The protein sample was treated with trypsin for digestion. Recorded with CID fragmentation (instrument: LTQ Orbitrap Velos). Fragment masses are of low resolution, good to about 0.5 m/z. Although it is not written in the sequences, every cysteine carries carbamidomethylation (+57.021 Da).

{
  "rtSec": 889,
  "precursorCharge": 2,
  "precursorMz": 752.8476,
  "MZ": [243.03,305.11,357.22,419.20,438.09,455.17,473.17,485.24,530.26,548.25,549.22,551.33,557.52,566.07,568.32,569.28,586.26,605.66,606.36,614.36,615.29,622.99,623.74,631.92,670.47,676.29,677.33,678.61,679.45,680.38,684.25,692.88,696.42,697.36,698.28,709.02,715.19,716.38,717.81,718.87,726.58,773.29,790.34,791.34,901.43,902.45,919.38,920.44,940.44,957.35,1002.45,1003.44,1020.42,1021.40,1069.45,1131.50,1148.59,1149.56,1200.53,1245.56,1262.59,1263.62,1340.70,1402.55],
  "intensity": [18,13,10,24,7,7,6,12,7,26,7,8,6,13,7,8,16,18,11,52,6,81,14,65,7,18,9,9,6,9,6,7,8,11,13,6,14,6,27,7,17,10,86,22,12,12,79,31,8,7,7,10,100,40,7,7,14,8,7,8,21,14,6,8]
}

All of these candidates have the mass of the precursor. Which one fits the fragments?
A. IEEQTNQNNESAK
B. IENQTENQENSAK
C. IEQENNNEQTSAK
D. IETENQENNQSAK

The answer is B, IENQTENQENSAK.

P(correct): 0.99
Fragment ions:
- 243.03: b(2)
- 305.11: y(3)
- 357.22: b(3)
- 419.20: y(4)
- 485.24: b(4)
- 530.26: y(5)-H2O
- 548.25: y(5)
- 549.22: y(5) isotope
- 568.32: b(5)-H2O
- 569.28: b(5)-NH3
- 586.26: b(5)
- 622.99: y(11)-H2O++
- 631.92: y(11)++
- 676.29: y(6)
- 677.33: y(6) isotope
- 696.42: y(12)++
- 697.36: b(6)-H2O
- 698.28: b(6)-NH3
- 715.19: b(6)
- 716.38: b(6) isotope
- 773.29: y(7)-NH3
- 790.34: y(7)
- 791.34: y(7) isotope
- 901.43: y(8)-H2O
- 902.45: y(8)-NH3
- 919.38: y(8)
- 920.44: y(8) isotope
- 940.44: b(8)-NH3
- 957.35: b(8)
- 1002.45: y(9)-H2O
- 1003.44: y(9)-NH3
- 1020.42: y(9)
- 1021.40: y(9) isotope
- 1069.45: b(9)-NH3
- 1131.50: y(10)-NH3
- 1148.59: y(10)
- 1149.56: y(10) isotope
- 1200.53: b(10)
- 1245.56: y(11)-NH3
- 1262.59: y(11)
- 1263.62: y(11) isotope